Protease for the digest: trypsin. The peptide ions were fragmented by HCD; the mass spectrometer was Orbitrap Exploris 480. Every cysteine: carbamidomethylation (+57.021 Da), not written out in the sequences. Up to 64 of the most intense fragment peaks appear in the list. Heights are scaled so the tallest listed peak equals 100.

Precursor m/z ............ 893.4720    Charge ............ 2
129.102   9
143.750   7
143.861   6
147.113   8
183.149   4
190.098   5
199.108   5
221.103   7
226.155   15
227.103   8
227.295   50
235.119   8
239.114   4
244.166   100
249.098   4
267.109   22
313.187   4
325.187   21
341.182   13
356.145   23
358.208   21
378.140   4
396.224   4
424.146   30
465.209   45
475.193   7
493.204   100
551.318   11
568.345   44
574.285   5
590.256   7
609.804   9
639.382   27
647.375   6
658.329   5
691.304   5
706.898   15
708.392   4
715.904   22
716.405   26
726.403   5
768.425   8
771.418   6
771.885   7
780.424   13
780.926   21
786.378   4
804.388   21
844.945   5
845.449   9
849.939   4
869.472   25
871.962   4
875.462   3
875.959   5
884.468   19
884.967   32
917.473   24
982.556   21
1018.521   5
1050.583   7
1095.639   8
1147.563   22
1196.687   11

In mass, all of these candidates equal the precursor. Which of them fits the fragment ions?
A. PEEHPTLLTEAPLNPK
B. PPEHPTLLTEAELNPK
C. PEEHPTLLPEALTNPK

Chosen: A (PEEHPTLLTEAPLNPK). Matched b and y fragment ions: 26 for A, 6 for B and 19 for C.

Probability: 99%
Peak labels: 129.102 (y1-H2O) | 147.113 (y1) | 199.108 (a2) | 226.155 (y2-H2O) | 227.103 (b2) | 235.119 (int HP) | 239.114 (int EH-CO) | 244.166 (y2) | 249.098 (int EH-H2O) | 267.109 (int EH) | 325.187 (int PLN) | 341.182 (y3-NH3) | 356.145 (b3) | 358.208 (y3) | 396.224 (int APLN) | 465.209 (a4) | 475.193 (b4-H2O) | 493.204 (b4) | 551.318 (y5-NH3) | 568.345 (y5) | 574.285 (b10^2+) | 590.256 (b5) | 609.804 (b11^2+) | 639.382 (y6) | 647.375 (y12^2+) | 658.329 (b12^2+) | 691.304 (b6) | 706.898 (y13-H2O^2+) | 715.904 (y13^2+) | 716.405 (y13^2+ 13C) | 768.425 (y7) | 771.418 (y14-H2O^2+) | 780.424 (y14^2+) | 780.926 (y14^2+ 13C) | 786.378 (b7-H2O) | 804.388 (b7) | 844.945 (y15^2+) | 845.449 (y15^2+ 13C) | 869.472 (y8) | 884.468 (precursor-H2O^2+) | 884.967 (precursor-NH3^2+) | 917.473 (b8) | 982.556 (y9) | 1018.521 (b9) | 1095.639 (y10) | 1147.563 (b10) | 1196.687 (y11)